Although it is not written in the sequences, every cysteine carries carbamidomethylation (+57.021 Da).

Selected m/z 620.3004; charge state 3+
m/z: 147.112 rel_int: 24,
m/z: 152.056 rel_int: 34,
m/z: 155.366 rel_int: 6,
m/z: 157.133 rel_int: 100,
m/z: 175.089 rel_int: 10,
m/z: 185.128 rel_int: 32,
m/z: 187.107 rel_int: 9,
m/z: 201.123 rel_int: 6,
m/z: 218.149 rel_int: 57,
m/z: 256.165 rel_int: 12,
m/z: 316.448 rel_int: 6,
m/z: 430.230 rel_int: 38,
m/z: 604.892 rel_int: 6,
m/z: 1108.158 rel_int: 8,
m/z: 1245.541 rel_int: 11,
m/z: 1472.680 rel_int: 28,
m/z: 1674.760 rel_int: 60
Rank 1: AIAMLDDLEADRDPDAK
Conf.: highly likely
Could also be: -
Mods: none; Molecular formula: C77H127N21O30S; Theoretical neutral mass: 1857.8778 Da; Matched intensity: 80%; Cleavages seen: 6 of 16; From protein: U2 snRNP-associated SURP motif-containing protein (sap-140, Q95YF1); Observed mass: 1857.879 Da
What each peak is: 147.112 y1; 157.133 a2; 185.128 b2; 201.123 y2-NH3; 218.149 y2; 256.165 b3; 430.230 y4; 1472.680 y13; 1674.760 y15

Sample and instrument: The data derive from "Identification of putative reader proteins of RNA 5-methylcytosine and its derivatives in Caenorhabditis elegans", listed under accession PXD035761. This one is from Caenorhabditis elegans. Sample details: material: whole worm lysate, RNA bait pulldown; time: gravid adult; medium: NGM plates with E. coli HB101. enzyme=trypsin. Instrument of acquisition: Q Exactive. Processing: isotope clusters collapsed and converted to charge 1; other peaks left as measured.